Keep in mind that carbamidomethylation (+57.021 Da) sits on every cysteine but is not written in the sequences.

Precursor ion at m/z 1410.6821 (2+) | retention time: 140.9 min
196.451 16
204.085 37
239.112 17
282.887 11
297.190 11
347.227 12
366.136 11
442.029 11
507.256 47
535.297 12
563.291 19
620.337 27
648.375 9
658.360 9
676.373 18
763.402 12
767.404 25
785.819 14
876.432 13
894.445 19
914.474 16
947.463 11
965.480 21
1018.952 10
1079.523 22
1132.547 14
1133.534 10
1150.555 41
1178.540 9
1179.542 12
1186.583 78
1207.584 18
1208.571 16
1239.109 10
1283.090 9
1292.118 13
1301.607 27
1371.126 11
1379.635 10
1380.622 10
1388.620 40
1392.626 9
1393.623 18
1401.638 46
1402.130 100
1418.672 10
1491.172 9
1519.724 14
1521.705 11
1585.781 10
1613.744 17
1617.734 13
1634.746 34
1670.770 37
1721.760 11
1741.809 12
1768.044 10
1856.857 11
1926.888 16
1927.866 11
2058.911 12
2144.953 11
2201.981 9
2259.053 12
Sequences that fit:
1. HTGPGILSMANAGPNTN(+0.98)GSQFFLCTVK, probability 0.99
PTMs: deamidation on N17; Elemental formula: C122H190N34O39S2; Theoretical neutral mass: 2819.3371 Da; Error: +4.5 ppm; Explained intensity: 60%; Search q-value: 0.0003; From protein: Peptidyl-prolyl cis-trans isomerase (LOC115592636, A0A671YKH6); Residues: 92-118; Protein's organism: Sparus aurata; Neutral mass: 2819.350 Da; Order not fixed by the main ion series: H1-T2, G3-I6, P14-N15, G18-Q20, T25-K27
Interpreted peaks: b2 (239.112), y3 (347.227), y4 (507.256), a6 (535.297), b6 (563.291), y5 (620.337), a7 (648.375), b7-H2O (658.360), b7 (676.373), b8 (763.402), y6 (767.404), b9-H2O (876.432), b9 (894.445), y7 (914.474), b10-H2O (947.463), b10 (965.480), b21-NH3 2+ (1018.952), b11 (1079.523), b12-H2O (1132.547), b12-NH3 (1133.534), b12 (1150.555), y10 (1186.583), b13 (1207.584), y25-NH3 2+ (1283.090), y11 (1301.607), b15-NH3 (1401.638), b15 (1418.672), b16 (1519.724), y14 (1613.744), b17-NH3 (1617.734), b17 (1634.746), y15 (1670.770), y16 (1741.809), y18 (1926.888), y20 (2144.953)

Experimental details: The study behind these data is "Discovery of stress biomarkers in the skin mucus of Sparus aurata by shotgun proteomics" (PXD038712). The sample was obtained from Sparus aurata. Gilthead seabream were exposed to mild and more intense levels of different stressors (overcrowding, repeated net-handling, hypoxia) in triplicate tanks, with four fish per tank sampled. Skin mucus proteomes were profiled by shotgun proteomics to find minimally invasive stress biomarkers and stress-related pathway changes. Sample details: material: skin mucus; treatment: hypoxia. The enzyme used for digestion was trypsin. Instrument for these spectra: Q Exactive.